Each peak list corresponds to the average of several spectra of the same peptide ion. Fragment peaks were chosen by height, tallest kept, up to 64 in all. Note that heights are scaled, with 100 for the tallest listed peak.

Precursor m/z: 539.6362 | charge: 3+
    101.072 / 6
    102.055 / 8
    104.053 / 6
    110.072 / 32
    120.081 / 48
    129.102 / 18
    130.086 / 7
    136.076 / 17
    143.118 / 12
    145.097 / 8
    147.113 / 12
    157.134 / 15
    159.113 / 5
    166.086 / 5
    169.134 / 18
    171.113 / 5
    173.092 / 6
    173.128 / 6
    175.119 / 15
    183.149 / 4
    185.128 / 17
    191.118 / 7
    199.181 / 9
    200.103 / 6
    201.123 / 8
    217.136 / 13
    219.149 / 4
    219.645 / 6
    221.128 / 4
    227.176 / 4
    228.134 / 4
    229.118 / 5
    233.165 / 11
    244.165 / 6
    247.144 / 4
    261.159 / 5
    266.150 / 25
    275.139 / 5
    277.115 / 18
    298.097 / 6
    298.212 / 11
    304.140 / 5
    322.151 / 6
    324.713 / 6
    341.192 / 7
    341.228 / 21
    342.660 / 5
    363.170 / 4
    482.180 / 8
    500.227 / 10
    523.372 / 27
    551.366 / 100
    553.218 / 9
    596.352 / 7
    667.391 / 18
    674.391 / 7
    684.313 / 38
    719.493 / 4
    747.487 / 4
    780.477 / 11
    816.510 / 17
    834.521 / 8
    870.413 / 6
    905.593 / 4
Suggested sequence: RALPLPVSVPSHC[+57.0215]AL
Posterior probability: 99%
PTMs: carbamidomethylation on C13 | From protein: Malonyl CoA-acyl carrier protein transacylase (fabD, P0AAI9) | Order not fixed by the main ion series: R1-L3, P10-S11, C13-L15
Fragment assignments:
    101.072 / 6 = ?
    102.055 / 8 = ?
    104.053 / 6 = ?
    110.072 / 32 = immonium H
    120.081 / 48 = ?
    129.102 / 18 = ?
    130.086 / 7 = ?
    136.076 / 17 = ?
    143.118 / 12 = ?
    145.097 / 8 = ?
    147.113 / 12 = ?
    157.134 / 15 = ?
    159.113 / 5 = ?
    166.086 / 5 = ?
    169.134 / 18 = ?
    171.113 / 5 = ?
    173.092 / 6 = ?
    173.128 / 6 = ?
    175.119 / 15 = ?
    183.149 / 4 = ?
    185.128 / 17 = y2-H2O
    191.118 / 7 = ?
    199.181 / 9 = ?
    200.103 / 6 = ?
    201.123 / 8 = ?
    217.136 / 13 = ?
    219.149 / 4 = ?
    219.645 / 6 = b4++
    221.128 / 4 = ?
    227.176 / 4 = ?
    228.134 / 4 = ?
    229.118 / 5 = ?
    233.165 / 11 = ?
    244.165 / 6 = ?
    247.144 / 4 = ?
    261.159 / 5 = ?
    266.150 / 25 = ?
    275.139 / 5 = ?
    277.115 / 18 = ?
    298.097 / 6 = ?
    298.212 / 11 = ?
    304.140 / 5 = int(PSH-H2O)
    322.151 / 6 = int(PSH)
    324.713 / 6 = b6++
    341.192 / 7 = ?
    341.228 / 21 = b3
    342.660 / 5 = y6++
    363.170 / 4 = y3
    482.180 / 8 = int(PSHC[+57.0215])
    500.227 / 10 = y4
    523.372 / 27 = a5
    551.366 / 100 = b5
    553.218 / 9 = int(PSHC[+57.0215]A)
    596.352 / 7 = ?
    667.391 / 18 = ?
    674.391 / 7 = ?
    684.313 / 38 = y6
    719.493 / 4 = a7
    747.487 / 4 = b7
    780.477 / 11 = ?
    816.510 / 17 = b8-H2O
    834.521 / 8 = b8
    870.413 / 6 = y8
    905.593 / 4 = ?

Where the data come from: The material is from Escherichia coli. The method of fragmentation was HCD.